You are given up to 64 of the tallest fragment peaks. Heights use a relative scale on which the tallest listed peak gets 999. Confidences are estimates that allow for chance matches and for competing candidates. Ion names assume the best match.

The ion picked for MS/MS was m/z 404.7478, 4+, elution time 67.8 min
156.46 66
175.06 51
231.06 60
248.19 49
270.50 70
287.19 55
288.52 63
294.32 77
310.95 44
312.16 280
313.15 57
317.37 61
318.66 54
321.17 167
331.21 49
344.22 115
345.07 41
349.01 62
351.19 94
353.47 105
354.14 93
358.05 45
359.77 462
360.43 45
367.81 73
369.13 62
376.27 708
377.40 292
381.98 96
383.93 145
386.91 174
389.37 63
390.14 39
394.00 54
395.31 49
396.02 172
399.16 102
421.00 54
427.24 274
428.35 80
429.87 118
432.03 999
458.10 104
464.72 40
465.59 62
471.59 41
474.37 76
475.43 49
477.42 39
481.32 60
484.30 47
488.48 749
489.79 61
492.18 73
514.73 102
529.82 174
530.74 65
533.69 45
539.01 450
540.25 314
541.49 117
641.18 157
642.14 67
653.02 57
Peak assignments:
175.06	y1
312.16	y2
321.17	y5(2+)
344.22	y8(3+)
427.24	y3
428.35	y3 M+1
432.03	b3(2+)
488.48	b4(2+)
529.82	b5-H2O(2+)
539.01	b5(2+)
641.18	y5
642.14	y5 M+1
Candidates, best first:
- (tmt)-K(tmt)FQITIDHR (99%)
Modified residues: a TMT 6/10/11-plex tag on the N-terminus and a TMT 6/10/11-plex tag on K1
Molecular formula: C68[13C]8H124N18[15N]2O18
Calculated monoisotopic mass: 1614.9612 Da
Error: +0.6 ppm
Share of listed intensity explained: 41%
Backbone bonds with an ion: 7 of 8
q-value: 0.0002
Source protein: 60S ribosomal protein L13 (PAPYR_9281, A0ABQ8UEC2)
Residues: 92-100
Measured neutral mass: 1614.962 Da
Order taken from the database: F2-Q3

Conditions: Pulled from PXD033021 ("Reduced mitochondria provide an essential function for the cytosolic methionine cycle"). The origin of the sample is Paratrimastix pyriformis. Conditions of this sample: material: cells; tmt channels: differential centrifugation subcellular fractions (LOPIT). For digestion, trypsin was used. Measured on Orbitrap Fusion (CID). Low-resolution MS/MS; allow 0.5 m/z on fragment masses.